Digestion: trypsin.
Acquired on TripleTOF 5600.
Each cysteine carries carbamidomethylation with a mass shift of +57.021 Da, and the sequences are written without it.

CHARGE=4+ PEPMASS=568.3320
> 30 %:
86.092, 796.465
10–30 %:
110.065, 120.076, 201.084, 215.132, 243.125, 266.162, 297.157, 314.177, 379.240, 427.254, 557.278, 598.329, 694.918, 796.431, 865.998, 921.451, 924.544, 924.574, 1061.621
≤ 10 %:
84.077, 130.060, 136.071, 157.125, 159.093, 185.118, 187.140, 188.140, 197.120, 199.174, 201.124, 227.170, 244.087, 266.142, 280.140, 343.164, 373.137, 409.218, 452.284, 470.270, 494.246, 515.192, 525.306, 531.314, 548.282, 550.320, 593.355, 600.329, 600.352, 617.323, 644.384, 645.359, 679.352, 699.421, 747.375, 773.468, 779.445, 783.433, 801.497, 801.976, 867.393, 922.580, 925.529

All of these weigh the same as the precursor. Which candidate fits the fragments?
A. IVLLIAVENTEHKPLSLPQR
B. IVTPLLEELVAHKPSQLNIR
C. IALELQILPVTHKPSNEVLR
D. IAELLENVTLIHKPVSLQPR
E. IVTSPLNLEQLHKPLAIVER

D, IAELLENVTLIHKPVSLQPR.

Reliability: 0.99
Matched peaks: {"y_7": 796.465, "y_9": 1061.621, "y_15(2+)": 865.998, "y_12(2+)": 694.918, "y_8": 924.574, "b_3": 314.177, "b_4": 427.254, "int PVSLQ": 525.306, "b_7": 783.433, "y_9(2+)": 531.314, "y_5": 600.352, "y_6": 699.421, "y_7-NH3": 779.445}